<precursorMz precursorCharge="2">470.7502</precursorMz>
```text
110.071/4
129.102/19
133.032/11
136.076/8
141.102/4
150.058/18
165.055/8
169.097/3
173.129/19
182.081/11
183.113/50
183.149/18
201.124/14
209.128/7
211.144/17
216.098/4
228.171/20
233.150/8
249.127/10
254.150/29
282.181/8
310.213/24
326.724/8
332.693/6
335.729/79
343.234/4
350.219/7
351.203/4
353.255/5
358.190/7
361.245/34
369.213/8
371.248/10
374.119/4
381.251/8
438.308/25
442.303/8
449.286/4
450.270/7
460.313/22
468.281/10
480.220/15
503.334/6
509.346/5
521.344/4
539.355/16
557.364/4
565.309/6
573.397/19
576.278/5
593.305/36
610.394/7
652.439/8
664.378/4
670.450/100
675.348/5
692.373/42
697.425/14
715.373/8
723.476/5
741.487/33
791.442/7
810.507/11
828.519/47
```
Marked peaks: y1 +M (150.058), y2 +V (249.127), b4 (480.220), b5 +L (593.305), b6 +V (692.373), b7 +V (791.442), b5-NH3 (576.278), b6-NH3 (675.348), a2 (216.098), a5 (565.309), a6 (664.378), H immonium (110.071)
Leading candidate: NEVHLVVM
Chance of being right: 90%
Mass error: +1.1 ppm | Explained intensity: 16% | Bonds covered: 4 of 7 | Neutral mass: 939.486 Da

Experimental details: The analysed material came from Homo sapiens. Data were acquired on peptides that had not been treated with a protease. Data were collected on Orbitrap Ascend.